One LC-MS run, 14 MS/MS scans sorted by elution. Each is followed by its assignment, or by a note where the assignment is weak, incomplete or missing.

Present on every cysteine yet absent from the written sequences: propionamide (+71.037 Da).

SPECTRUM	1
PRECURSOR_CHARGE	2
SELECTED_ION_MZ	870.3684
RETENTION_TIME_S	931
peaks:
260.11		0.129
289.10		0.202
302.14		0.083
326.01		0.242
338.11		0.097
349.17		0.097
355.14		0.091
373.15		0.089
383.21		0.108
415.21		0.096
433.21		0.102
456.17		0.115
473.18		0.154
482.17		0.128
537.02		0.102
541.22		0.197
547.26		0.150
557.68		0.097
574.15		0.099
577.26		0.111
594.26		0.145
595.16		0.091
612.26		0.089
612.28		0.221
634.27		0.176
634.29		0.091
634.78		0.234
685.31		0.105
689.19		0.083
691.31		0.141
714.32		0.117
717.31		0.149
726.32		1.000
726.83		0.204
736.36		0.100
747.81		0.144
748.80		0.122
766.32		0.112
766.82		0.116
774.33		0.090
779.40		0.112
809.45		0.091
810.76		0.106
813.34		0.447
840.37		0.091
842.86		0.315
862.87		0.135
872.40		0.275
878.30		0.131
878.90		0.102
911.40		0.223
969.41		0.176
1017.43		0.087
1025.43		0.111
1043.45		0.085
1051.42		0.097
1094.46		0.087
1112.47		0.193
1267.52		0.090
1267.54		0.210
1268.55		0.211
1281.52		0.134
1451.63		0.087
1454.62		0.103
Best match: NCPSPM[Oxidation]QTGATTDDSK, probability 90%
Calculated mass: 1738.7138 Da; Backbone bonds with an ion: 4 of 15; Protein match: ELAV-like protein 4 (ELAVL4, P26378)
Fragment matches:
y3	349.17
y12	1267.54
y12^2+	634.27
y14	1451.63
y14^2+	726.32
y15^2+	813.34
b2	289.10
b4	473.18
y14-H2O^2+	717.31
internal PM[Oxidation]Q	373.15
y12^2+ iso1	634.78
y12 iso1	1268.55

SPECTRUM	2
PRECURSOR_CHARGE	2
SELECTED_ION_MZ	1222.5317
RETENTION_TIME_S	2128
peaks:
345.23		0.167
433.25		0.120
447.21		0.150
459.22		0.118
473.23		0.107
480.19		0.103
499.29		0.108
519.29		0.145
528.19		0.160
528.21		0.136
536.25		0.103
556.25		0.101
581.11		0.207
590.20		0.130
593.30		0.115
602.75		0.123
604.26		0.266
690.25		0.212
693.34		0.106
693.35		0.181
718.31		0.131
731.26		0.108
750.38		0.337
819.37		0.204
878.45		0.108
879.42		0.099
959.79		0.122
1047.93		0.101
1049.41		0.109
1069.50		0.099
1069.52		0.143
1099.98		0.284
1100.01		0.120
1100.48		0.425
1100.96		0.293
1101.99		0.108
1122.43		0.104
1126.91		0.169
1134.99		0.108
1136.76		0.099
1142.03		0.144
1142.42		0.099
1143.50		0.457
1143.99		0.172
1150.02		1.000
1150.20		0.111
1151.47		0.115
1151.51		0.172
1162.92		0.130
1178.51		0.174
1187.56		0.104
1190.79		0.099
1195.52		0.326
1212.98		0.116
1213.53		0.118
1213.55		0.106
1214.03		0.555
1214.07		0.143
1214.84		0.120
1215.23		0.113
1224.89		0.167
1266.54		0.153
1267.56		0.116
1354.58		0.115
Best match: SASPNFNTSGGASAGGSDEGSSSSLGR, probability 90%
Calculated mass: 2443.0484 Da; Backbone bonds with an ion: 11 of 26; Protein match: PDZ domain-containing protein 2 (PDZD2, O15018)
Fragment matches:
y3	345.23
y5	519.29
y7	693.35
y8	750.38
y9	879.42
y13	1195.52
y14	1266.54
y24^2+	1099.98
y25^2+	1143.50
b7	718.31
b8	819.37
b13	1178.51
y25-NH3^2+	1134.99
p-H2O^2+	1213.53
p-NH3^2+	1214.03
y24^2+ iso1	1100.48

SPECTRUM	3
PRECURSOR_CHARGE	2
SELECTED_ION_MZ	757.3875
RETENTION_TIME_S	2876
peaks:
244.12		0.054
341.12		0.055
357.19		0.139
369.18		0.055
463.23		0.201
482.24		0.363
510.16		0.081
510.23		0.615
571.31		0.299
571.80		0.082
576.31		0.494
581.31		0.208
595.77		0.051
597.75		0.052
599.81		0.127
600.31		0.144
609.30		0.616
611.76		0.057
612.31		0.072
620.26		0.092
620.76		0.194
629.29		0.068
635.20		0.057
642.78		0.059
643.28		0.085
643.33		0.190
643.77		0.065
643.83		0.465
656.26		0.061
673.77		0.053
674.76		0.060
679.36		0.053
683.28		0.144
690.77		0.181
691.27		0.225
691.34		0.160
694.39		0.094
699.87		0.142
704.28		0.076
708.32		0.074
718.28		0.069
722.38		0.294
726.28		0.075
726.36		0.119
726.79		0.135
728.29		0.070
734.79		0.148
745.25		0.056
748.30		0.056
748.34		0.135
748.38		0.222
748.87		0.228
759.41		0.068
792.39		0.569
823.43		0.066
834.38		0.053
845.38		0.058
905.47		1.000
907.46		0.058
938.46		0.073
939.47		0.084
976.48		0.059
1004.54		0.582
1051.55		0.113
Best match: DLSGHVLTDISSNR, probability 99%
Calculated mass: 1512.7532 Da; Backbone bonds with an ion: 10 of 13; Protein match: Protein ZNF365 (ZNF365, Q70YC5)
Fragment matches:
y4	463.23
y5	576.31
y6	691.34
y7	792.39
y8	905.47
y9	1004.54
y10^2+	571.31
y11^2+	599.81
y12^2+	643.33
y13^2+	699.87
b5	510.23
b6	609.30
b7	722.38
b8	823.43
b9	938.46
b10	1051.55
a5	482.24
a6	581.31
a7	694.39
p-H2O^2+	748.38
p-NH3^2+	748.87
y11^2+ iso1	600.31

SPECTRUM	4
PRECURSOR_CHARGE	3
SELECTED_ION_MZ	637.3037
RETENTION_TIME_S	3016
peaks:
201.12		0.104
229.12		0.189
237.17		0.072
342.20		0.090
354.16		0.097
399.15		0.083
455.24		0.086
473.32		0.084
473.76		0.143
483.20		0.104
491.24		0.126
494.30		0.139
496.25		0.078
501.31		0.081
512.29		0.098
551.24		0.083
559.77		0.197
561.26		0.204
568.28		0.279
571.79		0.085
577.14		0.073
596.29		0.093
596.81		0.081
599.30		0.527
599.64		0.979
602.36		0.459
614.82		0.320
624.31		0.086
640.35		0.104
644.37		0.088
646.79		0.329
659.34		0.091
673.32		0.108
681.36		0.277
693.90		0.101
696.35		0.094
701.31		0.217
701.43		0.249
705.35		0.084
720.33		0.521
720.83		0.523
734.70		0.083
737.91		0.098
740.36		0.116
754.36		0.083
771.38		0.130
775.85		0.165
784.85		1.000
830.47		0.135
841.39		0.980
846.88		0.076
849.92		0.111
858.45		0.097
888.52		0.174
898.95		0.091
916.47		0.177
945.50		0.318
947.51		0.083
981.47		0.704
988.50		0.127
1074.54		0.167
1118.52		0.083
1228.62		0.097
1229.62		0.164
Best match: DILEFCHPEDQSHLR, probability 99%
Calculated mass: 1908.8788 Da; Backbone bonds with an ion: 8 of 14; Protein match: Aryl hydrocarbon receptor nuclear translocator 2 (ARNT2, Q9HBZ2)
Fragment matches:
y4	512.29
y5	640.35
y8	981.47
y8^2+	491.24
y9	1118.52
y9^2+	559.77
y10^2+	646.79
y11^2+	720.33
y12^2+	784.85
y13^2+	841.39
y13^3+	561.26
b2	229.12
b3	342.20
y12-H2O^2+	775.85
a2	201.12
y11^2+ iso1	720.83

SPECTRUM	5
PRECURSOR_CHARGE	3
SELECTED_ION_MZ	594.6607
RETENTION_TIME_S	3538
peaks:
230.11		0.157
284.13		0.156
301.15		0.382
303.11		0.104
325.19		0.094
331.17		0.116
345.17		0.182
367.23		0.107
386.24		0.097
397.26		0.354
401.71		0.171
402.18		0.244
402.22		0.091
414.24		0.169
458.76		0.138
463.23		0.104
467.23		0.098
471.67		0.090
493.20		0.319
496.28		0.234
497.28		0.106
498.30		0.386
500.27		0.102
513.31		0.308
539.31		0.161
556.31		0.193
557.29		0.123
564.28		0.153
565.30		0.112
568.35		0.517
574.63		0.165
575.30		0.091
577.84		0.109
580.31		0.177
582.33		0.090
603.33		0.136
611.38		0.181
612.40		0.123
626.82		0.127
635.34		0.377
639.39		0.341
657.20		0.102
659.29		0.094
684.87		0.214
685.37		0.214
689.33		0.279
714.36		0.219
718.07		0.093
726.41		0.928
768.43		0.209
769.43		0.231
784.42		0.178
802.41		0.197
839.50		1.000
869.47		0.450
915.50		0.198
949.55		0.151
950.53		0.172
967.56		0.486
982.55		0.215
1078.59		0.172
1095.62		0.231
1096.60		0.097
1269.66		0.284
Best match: TQAIVCQQLDLTHLK, probability 99%
Calculated mass: 1780.9506 Da; Backbone bonds with an ion: 11 of 14; Protein match: ATP-binding cassette sub-family E member 1 (ABCE1, P61221)
Fragment matches:
y3	397.26
y4	498.30
y5	611.38
y6	726.41
y7	839.50
y8	967.56
y9	1095.62
y10	1269.66
y10^2+	635.34
y11^2+	684.87
b2	230.11
b3	301.15
b4	414.24
b5	513.31
y8-H2O	949.55
y8-NH3	950.53
y9-NH3	1078.59
y9-H2O^2+	539.31
y10-NH3^2+	626.82
y13-NH3^2+	768.43
b3-NH3	284.13
b5-NH3	496.28
a4	386.24
internal CQ	303.11
internal VCQ	402.18
internal DLTH	467.23
y11^2+ iso1	685.37

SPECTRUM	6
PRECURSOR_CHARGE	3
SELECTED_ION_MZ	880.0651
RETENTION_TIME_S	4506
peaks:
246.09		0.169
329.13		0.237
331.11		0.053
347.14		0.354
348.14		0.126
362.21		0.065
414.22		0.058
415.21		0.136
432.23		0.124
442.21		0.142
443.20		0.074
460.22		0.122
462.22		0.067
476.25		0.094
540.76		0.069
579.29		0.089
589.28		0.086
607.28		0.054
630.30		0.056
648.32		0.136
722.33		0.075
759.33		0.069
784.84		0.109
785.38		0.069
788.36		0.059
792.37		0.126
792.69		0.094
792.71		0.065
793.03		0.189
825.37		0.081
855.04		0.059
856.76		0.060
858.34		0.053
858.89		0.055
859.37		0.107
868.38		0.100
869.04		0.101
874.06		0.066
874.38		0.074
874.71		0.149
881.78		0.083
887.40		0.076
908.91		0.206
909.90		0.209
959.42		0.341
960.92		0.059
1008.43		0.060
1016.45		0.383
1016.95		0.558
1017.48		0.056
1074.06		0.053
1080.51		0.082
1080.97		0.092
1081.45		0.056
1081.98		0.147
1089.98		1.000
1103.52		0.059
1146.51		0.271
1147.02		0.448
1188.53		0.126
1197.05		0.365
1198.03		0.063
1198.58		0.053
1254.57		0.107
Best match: MNTLFNTTFETEEASHHEACVR, probability 90%
Calculated mass: 2637.1588 Da; Backbone bonds with an ion: 10 of 21; Protein match: Septin-8 (SEPTIN8, Q92599)
Fragment matches:
y5	648.32
y6	785.38
y9	1080.51
y9^2+	540.76
y13^2+	784.84
y15^2+	908.91
y16^2+	959.42
y17^2+	1016.45
y18^2+	1089.98
y19^2+	1146.51
y20^2+	1197.05
b2	246.09
b3	347.14
b4	460.22
b5	607.28
y5-H2O	630.30
y18-H2O^2+	1080.97
y18-NH3^2+	1081.45
y20-NH3^2+	1188.53
b3-H2O	329.13
b4-H2O	442.21
b4-NH3	443.20
b5-H2O	589.28
a4	432.23
p-H2O^3+	874.06
p-NH3^3+	874.38
p-NH3^3+ iso1	874.71
y17^2+ iso1	1016.95

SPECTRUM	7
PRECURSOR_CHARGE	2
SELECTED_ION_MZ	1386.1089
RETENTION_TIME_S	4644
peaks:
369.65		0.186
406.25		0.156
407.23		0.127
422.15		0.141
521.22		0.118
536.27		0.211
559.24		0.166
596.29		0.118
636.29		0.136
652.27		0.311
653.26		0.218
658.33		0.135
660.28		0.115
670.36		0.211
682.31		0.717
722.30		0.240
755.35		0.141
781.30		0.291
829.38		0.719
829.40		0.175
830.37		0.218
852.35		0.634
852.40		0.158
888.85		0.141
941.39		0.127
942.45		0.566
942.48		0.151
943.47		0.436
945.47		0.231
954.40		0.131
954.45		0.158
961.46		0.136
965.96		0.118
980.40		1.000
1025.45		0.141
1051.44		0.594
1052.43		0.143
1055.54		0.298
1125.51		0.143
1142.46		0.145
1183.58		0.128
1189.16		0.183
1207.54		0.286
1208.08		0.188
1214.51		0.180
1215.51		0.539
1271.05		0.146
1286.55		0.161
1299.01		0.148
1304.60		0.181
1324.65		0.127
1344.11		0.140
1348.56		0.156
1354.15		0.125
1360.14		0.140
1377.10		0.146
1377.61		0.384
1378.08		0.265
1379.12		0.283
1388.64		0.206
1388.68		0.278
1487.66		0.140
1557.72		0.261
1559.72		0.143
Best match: MVEYEEAQAYADDNSLLFM[Oxidation]ETSAK, probability 90%
Calculated mass: 2770.1990 Da; Backbone bonds with an ion: 11 of 23; Protein match: Ras-related protein Rab-5B (RAB5B, P61020)
Fragment matches:
y6	682.31
y7	829.38
y8	942.45
y9	1055.54
y14	1557.72
y22^2+	1271.05
b5	652.27
b6	781.30
b7	852.35
b8	980.40
b9	1051.44
b10	1214.51
p-H2O^2+	1377.10
p-NH3^2+	1377.61
internal EYE	422.15
internal VEYE	521.22

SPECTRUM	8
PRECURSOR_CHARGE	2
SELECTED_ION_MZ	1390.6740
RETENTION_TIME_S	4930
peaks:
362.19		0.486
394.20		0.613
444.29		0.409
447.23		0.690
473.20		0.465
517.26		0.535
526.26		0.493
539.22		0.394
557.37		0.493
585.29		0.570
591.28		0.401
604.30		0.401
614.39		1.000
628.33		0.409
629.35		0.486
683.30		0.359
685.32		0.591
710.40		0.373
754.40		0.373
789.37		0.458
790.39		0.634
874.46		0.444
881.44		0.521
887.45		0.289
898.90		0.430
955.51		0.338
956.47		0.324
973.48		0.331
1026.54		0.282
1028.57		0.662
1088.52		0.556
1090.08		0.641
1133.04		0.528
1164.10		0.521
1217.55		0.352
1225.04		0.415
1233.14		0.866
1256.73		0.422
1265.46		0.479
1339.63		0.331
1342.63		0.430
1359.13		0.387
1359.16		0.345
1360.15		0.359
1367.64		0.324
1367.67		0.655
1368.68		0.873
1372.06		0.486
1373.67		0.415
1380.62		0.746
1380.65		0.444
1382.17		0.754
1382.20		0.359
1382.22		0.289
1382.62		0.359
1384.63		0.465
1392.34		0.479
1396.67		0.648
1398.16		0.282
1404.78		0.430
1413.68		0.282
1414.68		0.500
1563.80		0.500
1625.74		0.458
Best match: SSSALASANLADEPVPDAEPEDGLLGVR, probability 90%
Calculated mass: 2779.3512 Da; Backbone bonds with an ion: 12 of 27; Protein match: Caskin-1 (CASKIN1, Q8WXD9)
Fragment matches:
y4	444.29
y5	557.37
y6	614.39
y9	955.51
y13	1367.67
y15	1563.80
b6	517.26
b7	604.30
b9	789.37
b11	973.48
b12	1088.52
b13	1217.55
b15	1413.68
b17	1625.74
b11-NH3	956.47
b15-NH3	1396.67
p-NH3^2+	1382.17
y13 iso1	1368.68

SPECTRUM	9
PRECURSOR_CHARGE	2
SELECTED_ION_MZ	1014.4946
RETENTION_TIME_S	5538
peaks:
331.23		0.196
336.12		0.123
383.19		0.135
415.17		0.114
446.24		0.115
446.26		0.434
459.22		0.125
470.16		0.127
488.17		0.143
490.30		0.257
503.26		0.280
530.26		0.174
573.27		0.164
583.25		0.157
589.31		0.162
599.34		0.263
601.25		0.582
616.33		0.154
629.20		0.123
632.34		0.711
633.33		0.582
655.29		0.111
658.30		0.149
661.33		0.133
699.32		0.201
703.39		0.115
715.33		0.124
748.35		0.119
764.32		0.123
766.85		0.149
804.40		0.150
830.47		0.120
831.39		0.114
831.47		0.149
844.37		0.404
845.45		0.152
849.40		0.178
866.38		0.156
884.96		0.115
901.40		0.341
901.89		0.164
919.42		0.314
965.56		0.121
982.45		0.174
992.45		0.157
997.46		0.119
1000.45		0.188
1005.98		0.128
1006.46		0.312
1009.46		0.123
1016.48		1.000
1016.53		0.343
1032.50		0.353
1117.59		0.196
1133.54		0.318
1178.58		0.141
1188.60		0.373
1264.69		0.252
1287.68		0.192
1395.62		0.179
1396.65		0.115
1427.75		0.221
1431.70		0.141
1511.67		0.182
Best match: DGSGGGGIYSVTFTLISGPSR, probability 90%
Calculated mass: 2026.9960 Da; Backbone bonds with an ion: 7 of 20; Protein match: Serine/threonine-protein kinase BRSK1 (BRSK1, Q8TDC3)
Fragment matches:
y5	503.26
y6	616.33
y8	830.47
y12	1264.69
y13	1427.75
y18^2+	884.96
b7	488.17
b8	601.25
b9	764.32
b7-H2O	470.16
b8-H2O	583.25
a8	573.27
p-NH3^2+	1005.98

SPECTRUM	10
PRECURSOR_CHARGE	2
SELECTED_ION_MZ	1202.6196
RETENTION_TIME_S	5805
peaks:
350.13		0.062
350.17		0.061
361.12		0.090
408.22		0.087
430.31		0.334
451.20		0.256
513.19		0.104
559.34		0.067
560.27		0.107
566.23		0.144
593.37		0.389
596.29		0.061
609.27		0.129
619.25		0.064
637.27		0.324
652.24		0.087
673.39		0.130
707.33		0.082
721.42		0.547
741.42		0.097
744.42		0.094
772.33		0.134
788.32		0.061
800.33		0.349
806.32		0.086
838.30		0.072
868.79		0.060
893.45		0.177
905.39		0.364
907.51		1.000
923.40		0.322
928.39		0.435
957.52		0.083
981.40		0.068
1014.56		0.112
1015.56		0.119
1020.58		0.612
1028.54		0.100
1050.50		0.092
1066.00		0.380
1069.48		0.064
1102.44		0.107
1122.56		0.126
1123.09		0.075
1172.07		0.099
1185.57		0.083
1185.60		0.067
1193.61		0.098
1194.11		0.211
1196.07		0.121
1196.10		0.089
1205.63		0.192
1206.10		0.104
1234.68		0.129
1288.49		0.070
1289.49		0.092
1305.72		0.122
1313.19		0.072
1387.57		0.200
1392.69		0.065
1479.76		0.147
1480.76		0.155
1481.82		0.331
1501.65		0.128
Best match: YSVVEESEPGTLVGNVAQDLGLK, probability 90%
Calculated mass: 2403.2169 Da; Backbone bonds with an ion: 8 of 22; Protein match: Protocadherin gamma-C5 (PCDHGC5, Q9Y5F6)
Fragment matches:
y4	430.31
y6	673.39
y7	744.42
y9	957.52
y10	1014.56
y15	1481.82
y15^2+	741.42
b3	350.17
b6	707.33
b8	923.40
b5-H2O	560.27
b8-H2O	905.39
p-H2O^2+	1193.61
p-NH3^2+	1194.11
y10 iso1	1015.56

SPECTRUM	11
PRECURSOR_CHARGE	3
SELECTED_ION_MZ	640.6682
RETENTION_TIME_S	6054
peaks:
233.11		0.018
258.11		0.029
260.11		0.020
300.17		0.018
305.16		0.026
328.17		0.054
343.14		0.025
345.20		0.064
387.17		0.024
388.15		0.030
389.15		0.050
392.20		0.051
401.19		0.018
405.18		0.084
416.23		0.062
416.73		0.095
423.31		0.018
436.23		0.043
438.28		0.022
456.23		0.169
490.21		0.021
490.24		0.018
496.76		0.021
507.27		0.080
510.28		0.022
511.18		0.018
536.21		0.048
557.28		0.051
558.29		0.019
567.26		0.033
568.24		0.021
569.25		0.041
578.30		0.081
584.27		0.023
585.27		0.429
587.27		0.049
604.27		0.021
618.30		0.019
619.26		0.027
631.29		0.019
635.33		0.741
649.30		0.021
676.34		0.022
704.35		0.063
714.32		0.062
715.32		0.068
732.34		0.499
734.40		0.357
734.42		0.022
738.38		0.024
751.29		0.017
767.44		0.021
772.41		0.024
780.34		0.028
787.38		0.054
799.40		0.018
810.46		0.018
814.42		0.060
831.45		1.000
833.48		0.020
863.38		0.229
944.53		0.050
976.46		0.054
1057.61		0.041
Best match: [Gln->pyro-Glu]-QFMISKLLSSFMFTEK, probability 60%
Fragment matches:
y5^2+	328.17
b7	831.45
b7^2+	416.23
b8	944.53
b7-NH3	814.42
internal FMI	392.20

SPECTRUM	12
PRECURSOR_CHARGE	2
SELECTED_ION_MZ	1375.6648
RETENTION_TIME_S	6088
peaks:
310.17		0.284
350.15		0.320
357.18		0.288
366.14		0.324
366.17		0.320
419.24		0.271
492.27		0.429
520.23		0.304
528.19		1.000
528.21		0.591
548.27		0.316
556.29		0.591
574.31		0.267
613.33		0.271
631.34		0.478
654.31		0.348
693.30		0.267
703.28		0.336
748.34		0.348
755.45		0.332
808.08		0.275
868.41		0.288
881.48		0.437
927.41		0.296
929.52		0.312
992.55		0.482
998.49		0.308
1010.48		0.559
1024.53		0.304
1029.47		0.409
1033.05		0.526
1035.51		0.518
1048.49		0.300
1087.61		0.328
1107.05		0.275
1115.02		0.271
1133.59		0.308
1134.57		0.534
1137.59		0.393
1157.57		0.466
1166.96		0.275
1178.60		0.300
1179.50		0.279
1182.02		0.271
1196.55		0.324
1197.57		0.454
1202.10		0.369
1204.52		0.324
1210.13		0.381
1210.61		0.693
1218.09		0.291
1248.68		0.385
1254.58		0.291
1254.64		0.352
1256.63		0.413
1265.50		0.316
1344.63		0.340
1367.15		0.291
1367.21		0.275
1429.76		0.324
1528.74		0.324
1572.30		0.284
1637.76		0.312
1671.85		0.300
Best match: VMAFVNYNAWAEVVCTPVEFVYK, probability 60%
Fragment matches:
y2	310.17
y7	881.48
b9	1010.48
b10	1196.55
p-NH3^2+	1367.15

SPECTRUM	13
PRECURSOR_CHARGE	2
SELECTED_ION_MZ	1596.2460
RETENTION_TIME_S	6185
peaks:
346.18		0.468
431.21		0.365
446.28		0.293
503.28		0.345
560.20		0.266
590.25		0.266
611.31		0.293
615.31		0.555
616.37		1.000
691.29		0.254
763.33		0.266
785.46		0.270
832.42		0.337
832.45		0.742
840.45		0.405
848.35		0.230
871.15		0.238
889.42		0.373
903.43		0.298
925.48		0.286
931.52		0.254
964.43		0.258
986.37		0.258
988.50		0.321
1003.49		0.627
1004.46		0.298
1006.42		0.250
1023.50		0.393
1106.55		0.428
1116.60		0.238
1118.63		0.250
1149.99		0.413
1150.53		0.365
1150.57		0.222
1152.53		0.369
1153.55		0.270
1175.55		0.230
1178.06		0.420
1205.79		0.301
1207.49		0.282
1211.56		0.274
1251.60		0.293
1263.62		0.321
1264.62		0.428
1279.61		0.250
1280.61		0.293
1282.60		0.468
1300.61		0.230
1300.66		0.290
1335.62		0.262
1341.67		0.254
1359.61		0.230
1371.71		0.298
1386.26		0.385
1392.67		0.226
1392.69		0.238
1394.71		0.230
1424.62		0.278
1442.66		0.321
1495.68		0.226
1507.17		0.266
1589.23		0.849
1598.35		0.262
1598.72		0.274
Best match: SEEMTLAQLFLQSEAAYCCVSELGELGK, probability 90%
Calculated mass: 3190.4872 Da; Backbone bonds with an ion: 10 of 27; Protein match: V-type proton ATPase 116 kDa subunit a 1 (ATP6V0A1, Q93050)
Fragment matches:
y5	503.28
y6	616.37
y8	832.45
y9	931.52
y11	1279.61
y12	1442.66
b6	691.29
b9	1003.49
b10	1150.53
b11	1263.62
y13-H2O	1495.68
b5-H2O	560.20
internal MTL	346.18
b11 iso1	1264.62
y11 iso1	1280.61

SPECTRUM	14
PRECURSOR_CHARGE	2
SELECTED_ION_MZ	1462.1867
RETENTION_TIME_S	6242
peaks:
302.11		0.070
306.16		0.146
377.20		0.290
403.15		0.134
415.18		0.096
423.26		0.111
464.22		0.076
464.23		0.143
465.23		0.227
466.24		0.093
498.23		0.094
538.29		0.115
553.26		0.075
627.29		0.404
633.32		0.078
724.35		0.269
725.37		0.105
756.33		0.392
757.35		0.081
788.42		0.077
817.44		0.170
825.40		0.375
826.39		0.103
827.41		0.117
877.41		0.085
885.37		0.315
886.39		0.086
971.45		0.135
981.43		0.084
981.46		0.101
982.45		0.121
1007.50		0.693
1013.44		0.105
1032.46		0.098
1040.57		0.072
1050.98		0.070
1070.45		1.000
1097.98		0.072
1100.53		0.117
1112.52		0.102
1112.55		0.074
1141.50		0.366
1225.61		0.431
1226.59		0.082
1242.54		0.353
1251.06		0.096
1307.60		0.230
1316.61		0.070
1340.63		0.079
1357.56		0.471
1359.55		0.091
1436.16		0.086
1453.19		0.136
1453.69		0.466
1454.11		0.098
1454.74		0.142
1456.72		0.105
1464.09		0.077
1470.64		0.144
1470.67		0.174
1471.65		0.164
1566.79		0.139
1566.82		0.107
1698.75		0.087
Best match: [Gln->pyro-Glu]-QVVIDGETCLLDILDTAGQEEYSAMR, probability 99%
Calculated mass: 2922.3627 Da; Backbone bonds with an ion: 20 of 25
Fragment matches:
y2	306.16
y3	377.20
y4	464.23
y5	627.29
y6	756.33
y7	885.37
y8	1013.44
y9	1070.45
y10	1141.50
y11	1242.54
y12	1357.56
y13	1470.67
y15	1698.75
y19^2+	1100.53
y22^2+	1251.06
y23^2+	1307.60
b4	423.26
b5	538.29
b7	724.35
b8	825.40
b10	1112.52
b11	1225.61
b12	1340.63
b14	1566.82
b9-H2O	981.43
p-H2O^2+	1453.19
p-NH3^2+	1453.69

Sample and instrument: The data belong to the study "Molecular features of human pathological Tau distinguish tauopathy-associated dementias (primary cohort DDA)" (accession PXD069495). The analysed material came from Homo sapiens. Sample conditions: material: cerebral cortex; clinical group: chronic traumatic encephalopathy; extract: sarkosyl-insoluble fraction. The peptides come from proteins digested with trypsin. Spectrometer: timsTOF Pro.